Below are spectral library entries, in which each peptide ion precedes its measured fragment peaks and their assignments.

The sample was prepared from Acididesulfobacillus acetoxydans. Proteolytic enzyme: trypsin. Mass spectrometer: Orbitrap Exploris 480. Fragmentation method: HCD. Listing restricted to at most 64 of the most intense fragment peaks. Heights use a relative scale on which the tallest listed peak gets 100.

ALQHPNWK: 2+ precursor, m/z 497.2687
(101.071,32%) Imm-Q
(110.072,26%) Imm-H
(113.071,7%)
(120.081,26%)
(129.103,21%) y1-H2O
(130.087,9%) y1-NH3
(147.114,16%) y1
(157.134,59%) a2
(159.093,10%) Imm-W
(161.075,5%)
(175.120,10%)
(185.129,20%) b2
(189.070,5%)
(212.104,8%) internal PN
(221.104,4%)
(233.166,11%)
(235.119,3%) internal HP
(242.151,4%) internal LQ
(248.115,4%)
(249.099,11%)
(266.125,4%) internal QH
(313.189,7%) b3
(331.153,8%)
(333.194,17%) y2
(341.180,6%) y5(2+)
(343.211,6%)
(379.209,3%) internal LQH
(386.260,3%)
(396.203,21%)
(396.696,21%) y6-NH3(2+)
(398.183,8%) internal PNW
(405.211,6%) y6(2+)
(410.218,4%)
(422.253,14%) a4
(423.249,5%)
(430.210,3%) y3-NH3
(444.231,3%)
(447.237,17%) y3
(450.249,13%) b4
(460.195,3%)
(461.750,13%) y7(2+)
(479.748,5%)
(487.764,3%)
(488.272,6%)
(488.757,7%) prec-NH3(2+)
(526.279,4%) y4-H2O
(527.270,6%)
(544.290,100%) y4
(553.321,4%)
(640.357,12%)
(646.286,3%)
(661.346,10%) b6
(663.338,25%)
(681.350,29%) y5
(732.393,17%)
(764.442,4%)
(787.428,7%)
(791.403,11%)
(792.384,22%) y6-NH3
(793.375,3%)
(809.410,18%) y6
(818.404,3%)
(819.422,7%)
(847.427,7%) b7
Confidence: 0.99